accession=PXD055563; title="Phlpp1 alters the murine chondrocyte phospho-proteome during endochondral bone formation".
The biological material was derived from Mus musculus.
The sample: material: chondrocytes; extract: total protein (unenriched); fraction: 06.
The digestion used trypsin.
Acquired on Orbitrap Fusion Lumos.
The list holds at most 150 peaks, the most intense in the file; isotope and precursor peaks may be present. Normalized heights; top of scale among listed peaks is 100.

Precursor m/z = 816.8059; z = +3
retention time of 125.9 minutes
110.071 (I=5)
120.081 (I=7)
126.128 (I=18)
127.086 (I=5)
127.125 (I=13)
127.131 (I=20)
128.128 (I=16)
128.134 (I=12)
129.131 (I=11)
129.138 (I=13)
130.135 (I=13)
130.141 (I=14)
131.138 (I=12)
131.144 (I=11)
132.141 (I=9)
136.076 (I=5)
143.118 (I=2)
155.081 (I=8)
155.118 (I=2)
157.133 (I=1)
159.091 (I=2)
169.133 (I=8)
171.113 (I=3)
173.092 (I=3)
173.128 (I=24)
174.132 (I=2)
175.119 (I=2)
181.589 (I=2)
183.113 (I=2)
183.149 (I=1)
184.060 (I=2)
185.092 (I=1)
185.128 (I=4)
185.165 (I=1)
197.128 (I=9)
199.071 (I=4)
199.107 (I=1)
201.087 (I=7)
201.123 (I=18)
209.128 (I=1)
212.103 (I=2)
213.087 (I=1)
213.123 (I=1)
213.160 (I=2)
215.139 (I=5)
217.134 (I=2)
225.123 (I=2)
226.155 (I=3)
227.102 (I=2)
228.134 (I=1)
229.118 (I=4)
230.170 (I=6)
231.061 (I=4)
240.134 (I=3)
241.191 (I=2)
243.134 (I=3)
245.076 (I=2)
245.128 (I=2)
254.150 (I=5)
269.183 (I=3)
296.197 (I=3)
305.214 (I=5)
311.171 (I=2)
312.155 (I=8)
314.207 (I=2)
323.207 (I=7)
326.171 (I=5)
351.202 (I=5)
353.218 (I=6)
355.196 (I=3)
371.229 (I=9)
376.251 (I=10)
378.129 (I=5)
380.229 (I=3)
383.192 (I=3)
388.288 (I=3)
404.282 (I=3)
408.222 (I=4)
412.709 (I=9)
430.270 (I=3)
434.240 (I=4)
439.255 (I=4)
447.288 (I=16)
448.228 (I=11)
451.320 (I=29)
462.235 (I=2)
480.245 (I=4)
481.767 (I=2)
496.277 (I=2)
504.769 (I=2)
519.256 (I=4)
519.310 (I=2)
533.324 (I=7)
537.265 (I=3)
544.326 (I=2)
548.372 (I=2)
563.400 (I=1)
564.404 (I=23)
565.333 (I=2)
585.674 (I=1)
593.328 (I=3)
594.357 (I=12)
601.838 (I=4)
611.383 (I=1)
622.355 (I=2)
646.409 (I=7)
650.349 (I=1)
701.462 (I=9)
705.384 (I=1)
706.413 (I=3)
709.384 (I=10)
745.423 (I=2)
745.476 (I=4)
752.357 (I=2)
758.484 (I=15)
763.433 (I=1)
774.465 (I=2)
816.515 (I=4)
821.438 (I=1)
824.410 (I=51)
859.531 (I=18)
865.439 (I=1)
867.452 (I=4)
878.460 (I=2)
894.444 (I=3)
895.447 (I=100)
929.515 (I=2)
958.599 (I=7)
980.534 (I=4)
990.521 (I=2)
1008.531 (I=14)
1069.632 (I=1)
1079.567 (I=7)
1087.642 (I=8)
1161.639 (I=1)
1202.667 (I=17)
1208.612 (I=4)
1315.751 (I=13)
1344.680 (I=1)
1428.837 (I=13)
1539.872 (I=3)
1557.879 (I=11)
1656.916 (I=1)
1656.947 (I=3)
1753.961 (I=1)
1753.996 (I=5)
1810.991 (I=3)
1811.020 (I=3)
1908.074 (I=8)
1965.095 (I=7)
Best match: TVLGIGPGPVELIDEVTGHLK(tmtpro) (very high)
PTMs: a TMTpro tag on K21 | Elemental formula: C105[13C]7H187N25[15N]2O33 | Monoisotopic mass: 2447.3960 Da | Precursor error: -0.1 ppm | Share of listed intensity explained: 49% | Protein match: Peptidyl-tRNA hydrolase 2, mitochondrial (Ptrh2, Q8R2Y8) | Species: Mus musculus | Observed mass: 2447.396 Da | Order taken from the database: T1-V2
Peak assignments:
imm(H)	110.071
reporter ion	126.128
reporter ion	127.125
reporter ion	127.131
reporter ion	128.128
reporter ion	128.134
reporter ion	129.131
reporter ion	129.138
reporter ion	130.135
reporter ion	130.141
reporter ion	131.138
reporter ion	131.144
reporter ion	132.141
a2	173.128
a2 13C	174.132
b2-H2O	183.113
b2	201.123
internal GPG	212.103
internal GIG	228.134
internal GPV	254.150
b3-H2O	296.197
whole tag	305.214
b3	314.207
internal PVE	326.171
internal PGPV	351.202
b4-H2O	353.218
b4	371.229
internal GPVE	383.192
y5++	430.270
internal PVEL	439.255
y1	451.320
internal PGPVE	480.245
y7++	544.326
y2	564.404
y8-NH3++	593.328
y8++	601.838
y3	701.462
y10-NH3++	706.413
y4	758.484
y5	859.531
y6	958.599
y7-H2O	1069.632
y7	1087.642
y8	1202.667
y9	1315.751
y10	1428.837
y11-H2O	1539.872
y11	1557.879
y12	1656.947
y13	1753.996
y14	1811.020
y15	1908.074
y16	1965.095